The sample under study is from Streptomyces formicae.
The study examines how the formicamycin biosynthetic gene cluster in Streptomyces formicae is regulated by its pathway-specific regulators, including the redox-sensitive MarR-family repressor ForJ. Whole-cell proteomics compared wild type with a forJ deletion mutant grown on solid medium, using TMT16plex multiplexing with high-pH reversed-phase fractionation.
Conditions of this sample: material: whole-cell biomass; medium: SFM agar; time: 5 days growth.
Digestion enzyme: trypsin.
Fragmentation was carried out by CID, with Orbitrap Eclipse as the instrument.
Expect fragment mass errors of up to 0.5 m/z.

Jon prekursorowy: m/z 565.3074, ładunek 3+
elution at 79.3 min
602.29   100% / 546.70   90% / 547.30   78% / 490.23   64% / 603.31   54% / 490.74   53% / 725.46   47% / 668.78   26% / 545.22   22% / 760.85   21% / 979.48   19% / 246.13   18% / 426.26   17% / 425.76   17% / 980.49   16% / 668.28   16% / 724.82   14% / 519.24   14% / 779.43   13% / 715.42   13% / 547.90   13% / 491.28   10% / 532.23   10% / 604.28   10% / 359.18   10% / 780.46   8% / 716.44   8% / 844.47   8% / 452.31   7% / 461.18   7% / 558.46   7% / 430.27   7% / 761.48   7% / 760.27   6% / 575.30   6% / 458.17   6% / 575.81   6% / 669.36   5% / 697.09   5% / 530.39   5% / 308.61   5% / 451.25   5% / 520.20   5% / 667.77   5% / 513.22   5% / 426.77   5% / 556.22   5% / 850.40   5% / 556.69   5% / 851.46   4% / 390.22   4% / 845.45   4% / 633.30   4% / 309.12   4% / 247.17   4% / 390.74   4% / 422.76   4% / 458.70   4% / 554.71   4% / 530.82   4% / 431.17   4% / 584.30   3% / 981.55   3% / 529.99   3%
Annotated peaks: 246.13 -> y2 +AR | 359.18 -> y3 +L | 430.27 -> y4 +A | 545.22 -> y5 +D | 602.29 -> y6 +G | 715.42 -> y7 +L | 844.47 -> y8 +E | 422.76 -> y8^2+ | 458.17 -> y9^2+ +A | 519.24 -> b2 +[+304.2071]-DV | 779.43 -> b4 +PY | 850.40 -> b5 +A | 425.76 -> b5^2+ | 979.48 -> b6 +E | 490.23 -> b6^2+ | 546.70 -> b7^2+ +L | 575.30 -> b8^2+ +G | 668.78 -> b10^2+ +DA | 724.82 -> b11^2+ +L | 760.85 -> b12^2+ +A | 584.30 -> y6-H2O | 761.48 -> b4-H2O | 520.20 -> b2 M+1 | 716.44 -> y7 M+1 | 780.46 -> b4 M+1 | 845.45 -> y8 M+1
Proposed sequence: [+304.2071]-DVPYAELGDALAR
ID confidence: almost certain, 99%
Modified residues: a TMTpro tag on the N-terminus; Theoretical neutral mass: 1692.9007 Da; Matched intensity: 53%; Backbone bonds with an ion: 10 of 12; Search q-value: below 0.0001; Protein match: Galactokinase (galK, A0A291QA35); Location: 246-258; Order not fixed by the main ion series: D1-V2, P3-Y4